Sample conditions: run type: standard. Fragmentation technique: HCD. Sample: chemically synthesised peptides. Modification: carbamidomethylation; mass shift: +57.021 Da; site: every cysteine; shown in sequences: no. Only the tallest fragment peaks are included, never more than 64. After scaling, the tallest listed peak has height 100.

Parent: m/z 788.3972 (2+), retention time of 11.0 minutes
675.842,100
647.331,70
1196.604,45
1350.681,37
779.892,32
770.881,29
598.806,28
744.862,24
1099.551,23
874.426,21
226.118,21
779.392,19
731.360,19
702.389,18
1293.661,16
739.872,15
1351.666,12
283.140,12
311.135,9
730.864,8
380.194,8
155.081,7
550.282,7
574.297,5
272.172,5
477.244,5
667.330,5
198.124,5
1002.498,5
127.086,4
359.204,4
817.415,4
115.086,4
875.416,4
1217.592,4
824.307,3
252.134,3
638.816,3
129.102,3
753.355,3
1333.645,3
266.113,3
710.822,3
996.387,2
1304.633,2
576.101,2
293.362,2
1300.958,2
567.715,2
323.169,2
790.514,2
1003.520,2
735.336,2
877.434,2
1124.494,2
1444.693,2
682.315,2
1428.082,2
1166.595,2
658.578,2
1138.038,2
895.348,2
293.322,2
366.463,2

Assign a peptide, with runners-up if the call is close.
PQGPPPQGDKSQSPR, probability 99%

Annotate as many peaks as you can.
* 675.842 = y(13)++
* 647.331 = y(12)++
* 1196.604 = y(11)+
* 1350.681 = y(13)+
* 779.892 = prec-NH3++
* 598.806 = y(11)++
* 1099.551 = y(10)+
* 226.118 = b(2)+
* 779.392 = prec-H2O++
* 731.360 = y(14)-NH3++
* 702.389 = y(6)+
* 1293.661 = y(12)+
* 739.872 = y(14)++
* 283.140 = b(3)+
* 730.864 = y(14)-H2O++
* 380.194 = b(4)+
* 155.081 = int(GP)
* 550.282 = y(10)++
* 574.297 = b(6)+
* 272.172 = y(2)+
* 477.244 = b(5)+
* 667.330 = y(13)-NH3++
* 198.124 = a(2)+
* 1002.498 = b(10)+
* 127.086 = int(GP-CO)
* 359.204 = y(3)+
* 817.415 = y(7)+
* 1217.592 = b(12)+
* 252.134 = int(GPP)
* 638.816 = y(12)-NH3++
* 1333.645 = y(13)-NH3+
* 266.113 = b(3)-NH3+
* 1304.633 = b(13)+
* 323.169 = int(PPQ)

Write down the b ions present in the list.
b2, b3, b4, b5, b6, b10, b12 and b13.

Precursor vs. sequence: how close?
The calculated value is m/z 788.3973, and the resulting error is -0.2 ppm.